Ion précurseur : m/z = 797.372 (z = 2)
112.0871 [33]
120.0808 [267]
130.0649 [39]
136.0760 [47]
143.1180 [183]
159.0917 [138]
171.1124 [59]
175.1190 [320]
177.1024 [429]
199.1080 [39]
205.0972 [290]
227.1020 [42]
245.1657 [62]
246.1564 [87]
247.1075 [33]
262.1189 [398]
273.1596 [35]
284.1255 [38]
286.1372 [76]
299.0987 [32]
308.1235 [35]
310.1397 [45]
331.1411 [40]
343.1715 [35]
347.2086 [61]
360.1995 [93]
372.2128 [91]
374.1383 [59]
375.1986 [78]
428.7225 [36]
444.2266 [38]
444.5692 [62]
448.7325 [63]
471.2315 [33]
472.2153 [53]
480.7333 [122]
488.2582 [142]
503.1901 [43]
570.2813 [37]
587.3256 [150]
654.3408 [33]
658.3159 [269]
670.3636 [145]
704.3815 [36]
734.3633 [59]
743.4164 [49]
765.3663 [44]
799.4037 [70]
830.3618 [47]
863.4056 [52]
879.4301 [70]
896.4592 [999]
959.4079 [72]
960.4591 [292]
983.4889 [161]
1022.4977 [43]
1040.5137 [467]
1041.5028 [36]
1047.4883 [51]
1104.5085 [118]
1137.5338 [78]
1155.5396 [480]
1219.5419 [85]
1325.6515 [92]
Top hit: GFGLDGSPEM(ox)VQNAR (confidence 99%)
Mods: oxidation on M10
Chemical formula: C66H104N20O24S
Explained intensity: 77%
Matched peaks:
- R-NH3 immonium, 112.0871
- F immonium, 120.0808
- int(GL-CO), 143.1180
- int(GL), 171.1124
- y1, 175.1190
- a2, 177.1024
- int(PE-CO), 199.1080
- b2, 205.0972
- int(PE), 227.1020
- y2, 246.1564
- b3, 262.1189
- y3-NH3, 343.1715
- y3, 360.1995
- int(PEM(ox)), 374.1383
- y8-CH4SO^2, 448.7325
- y4-NH3, 471.2315
- b5-H2O, 472.2153
- y8^2, 480.7333
- y4, 488.2582
- y5, 587.3256
- y6-CH4SO, 670.3636
- y6, 734.3633
- p-CH4SO^2, 765.3663
- y7-CH4SO, 799.4037
- y7, 863.4056
- y8-CH4SO, 896.4592
- y8, 960.4591
- y9-CH4SO, 983.4889
- y10-CH4SO, 1040.5137
- y9, 1047.4883
- y10, 1104.5085
- y11-CH4SO, 1155.5396
- y11, 1219.5419
- y13-CH4SO, 1325.6515

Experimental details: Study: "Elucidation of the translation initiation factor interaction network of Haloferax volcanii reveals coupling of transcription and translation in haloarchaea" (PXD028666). Sample from Haloferax volcanii. Sample conditions: material: cytoplasmic extract, nickel affinity eluate; extract: His6-tag co-affinity isolation, tryptic digest. Proteolysis was carried out with trypsin. Fragmentation: HCD; instrument: LTQ Orbitrap Velos.